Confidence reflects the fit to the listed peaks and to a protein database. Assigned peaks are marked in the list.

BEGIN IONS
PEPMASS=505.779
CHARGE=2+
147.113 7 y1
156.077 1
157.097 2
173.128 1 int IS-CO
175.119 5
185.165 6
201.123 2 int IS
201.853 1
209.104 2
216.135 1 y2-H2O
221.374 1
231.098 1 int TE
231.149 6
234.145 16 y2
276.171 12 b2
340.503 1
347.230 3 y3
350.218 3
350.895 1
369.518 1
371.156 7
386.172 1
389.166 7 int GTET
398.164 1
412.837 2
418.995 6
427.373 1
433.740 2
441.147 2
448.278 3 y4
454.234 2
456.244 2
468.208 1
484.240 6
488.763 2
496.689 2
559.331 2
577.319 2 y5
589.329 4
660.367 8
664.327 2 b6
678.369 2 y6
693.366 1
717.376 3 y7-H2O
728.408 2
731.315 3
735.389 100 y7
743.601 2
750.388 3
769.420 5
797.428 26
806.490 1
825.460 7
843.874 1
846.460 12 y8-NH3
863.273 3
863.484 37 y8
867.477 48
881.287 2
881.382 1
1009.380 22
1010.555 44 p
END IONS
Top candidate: FKGTETISK - 99%
Elemental formula: C45H75N11O15; Calculated monoisotopic mass: 1009.5444 Da; Intensity explained: 55%; Cleavages seen: 8 of 8; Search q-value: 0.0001; Species: Mus musculus; Measured neutral mass: 1009.543 Da

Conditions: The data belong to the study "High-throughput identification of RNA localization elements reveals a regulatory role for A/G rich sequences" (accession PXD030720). Source species: Mus musculus. Experimental condition: material: RNA pull-down eluate from differentiated neuronal cell lysate; extract: desthiobiotinylated RNA affinity purification. The protease here was trypsin. The experiment used Q Exactive HF as its mass spectrometer. The software merged each recognised isotope cluster into one peak at charge 1.